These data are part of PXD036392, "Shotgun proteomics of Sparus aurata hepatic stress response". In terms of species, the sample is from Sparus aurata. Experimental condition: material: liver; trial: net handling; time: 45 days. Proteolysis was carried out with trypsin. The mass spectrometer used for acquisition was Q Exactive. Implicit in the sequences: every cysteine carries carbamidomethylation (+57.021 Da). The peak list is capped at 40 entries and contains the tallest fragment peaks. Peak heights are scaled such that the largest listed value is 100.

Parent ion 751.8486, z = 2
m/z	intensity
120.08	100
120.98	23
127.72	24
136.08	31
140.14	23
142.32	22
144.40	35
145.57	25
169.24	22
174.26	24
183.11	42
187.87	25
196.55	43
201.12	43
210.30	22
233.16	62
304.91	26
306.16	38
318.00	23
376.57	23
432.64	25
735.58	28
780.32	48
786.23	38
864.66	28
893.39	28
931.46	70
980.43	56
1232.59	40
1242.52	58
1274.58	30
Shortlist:
1) IFDFSLTEEDMR, probability 90%
Modified residues: none | Formula: C66H99N15O23S | Intensity explained: 35% | Cleavages seen: 5 of 11 | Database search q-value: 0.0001 | Protein: alcohol dehydrogenase (NADP(+)) (zgc:56622, A0A671UPM2) | Protein positions: 256-267 | Species: Sparus aurata | Order not shown by the fragments: I1-F2, D3-F4, T7-D10, M11-R12
Ions assigned:
- immonium F, 120.08
- a2, 233.16
- y2, 306.16
- y6, 780.32
- y7, 893.39
- y8, 980.43
- y10, 1242.52